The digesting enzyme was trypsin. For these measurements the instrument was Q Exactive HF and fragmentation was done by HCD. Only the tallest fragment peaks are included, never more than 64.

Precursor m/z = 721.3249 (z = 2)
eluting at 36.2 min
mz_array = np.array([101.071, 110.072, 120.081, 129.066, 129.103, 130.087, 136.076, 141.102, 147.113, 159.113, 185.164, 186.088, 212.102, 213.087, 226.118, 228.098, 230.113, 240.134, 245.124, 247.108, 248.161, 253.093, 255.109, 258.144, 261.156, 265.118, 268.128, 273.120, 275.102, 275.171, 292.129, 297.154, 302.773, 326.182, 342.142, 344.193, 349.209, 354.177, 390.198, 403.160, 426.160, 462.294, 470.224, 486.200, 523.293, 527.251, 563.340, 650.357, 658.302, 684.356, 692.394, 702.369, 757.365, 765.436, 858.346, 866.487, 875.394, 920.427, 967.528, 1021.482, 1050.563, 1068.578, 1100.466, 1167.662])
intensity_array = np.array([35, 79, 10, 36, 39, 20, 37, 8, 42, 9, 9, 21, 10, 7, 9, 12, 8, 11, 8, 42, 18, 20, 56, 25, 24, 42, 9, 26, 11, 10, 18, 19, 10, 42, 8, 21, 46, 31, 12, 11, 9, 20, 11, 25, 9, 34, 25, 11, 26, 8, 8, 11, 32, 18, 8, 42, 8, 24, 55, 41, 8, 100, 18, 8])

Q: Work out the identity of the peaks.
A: 147.11 -> y1 | 275.17 -> y2 | 390.20 -> y3 | 527.25 -> y4 | 658.30 -> y5 | 757.37 -> y6 | 920.43 -> y7 | 1021.48 -> y8 | 129.10 -> y1-H2O | 130.09 -> y1-NH3 | 258.14 -> y2-NH3 | 275.10 -> b2-H2O | 403.16 -> b3-H2O | 265.12 -> a2 | 101.07 -> Imm-Q | 110.07 -> Imm-H | 136.08 -> Imm-Y

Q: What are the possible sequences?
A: EYQTYVMHDQK [0.99]